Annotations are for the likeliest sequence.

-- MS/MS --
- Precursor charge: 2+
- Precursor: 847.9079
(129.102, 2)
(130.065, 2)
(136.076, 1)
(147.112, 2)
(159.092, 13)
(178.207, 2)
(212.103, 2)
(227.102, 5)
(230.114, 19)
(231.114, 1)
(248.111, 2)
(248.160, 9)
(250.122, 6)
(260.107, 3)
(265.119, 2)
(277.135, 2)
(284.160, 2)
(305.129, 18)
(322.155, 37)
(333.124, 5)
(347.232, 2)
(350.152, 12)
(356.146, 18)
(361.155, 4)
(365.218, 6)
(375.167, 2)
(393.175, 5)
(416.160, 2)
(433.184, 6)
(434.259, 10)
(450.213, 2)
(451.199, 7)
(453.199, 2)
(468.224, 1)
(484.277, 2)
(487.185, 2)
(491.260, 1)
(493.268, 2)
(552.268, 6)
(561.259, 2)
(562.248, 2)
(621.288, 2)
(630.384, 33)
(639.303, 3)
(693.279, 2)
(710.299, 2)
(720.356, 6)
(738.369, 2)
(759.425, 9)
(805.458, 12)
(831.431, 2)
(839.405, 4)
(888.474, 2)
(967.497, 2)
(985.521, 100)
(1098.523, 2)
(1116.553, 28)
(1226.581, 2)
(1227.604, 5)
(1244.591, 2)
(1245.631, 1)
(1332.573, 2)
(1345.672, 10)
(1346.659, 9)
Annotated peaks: 147.112 -> y1 +K, 248.160 -> y2 +T, 347.232 -> y3 +V, 434.259 -> y4 +S, 630.384 -> y6 +PV, 759.425 -> y7 +E, 888.474 -> y8 +E, 985.521 -> y9 +P, 493.268 -> y9^2, 1116.553 -> y10 +M, 1345.672 -> y12 +TQ, 350.152 -> b2 +WY, 451.199 -> b3 +T, 710.299 -> b5 +QM, 129.102 -> y1-H2O, 967.497 -> y9-H2O, 1227.604 -> y11-NH3, 433.184 -> b3-H2O, 693.279 -> b5-NH3, 322.155 -> a2, 839.405 -> parent-NH3^2, 212.103 -> internal-TQ-H2O, 227.102 -> internal-PE, 230.114 -> internal-TQ, 260.107 -> internal-QM, 265.119 -> internal-YT, 284.160 -> internal-PVS, 356.146 -> internal-PEE, 361.155 -> internal-TQM, 453.199 -> internal-PEEP, 484.277 -> internal-PVSVT, 487.185 -> internal-MPEE, 552.268 -> internal-PEEPV, 639.303 -> internal-PEEPVS, 136.076 -> immonium Y, 159.092 -> immonium W
First choice: WYTQMPEEPVSVTK (prob. 99%)
Monoisotopic mass: 1693.8022 Da
Backbone bonds with an ion: 11 of 13
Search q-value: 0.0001
From protein: CCAAT/enhancer-binding protein zeta (LOC113505118, A0A7E5WRN4)
Order taken from the database: W1-Y2, P9-V10

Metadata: The study covers Spodoptera frugiperda and Trichoplusia ni. Sample details: strain: High Five; material: cells; extract: tryptic peptides, high pH reversed-phase prefractionated; method: MaxQuant Andromeda peak list, HCD FTMS. Digestion protease: trypsin. Fragments with a clear isotope pattern were recalculated as singly charged ions.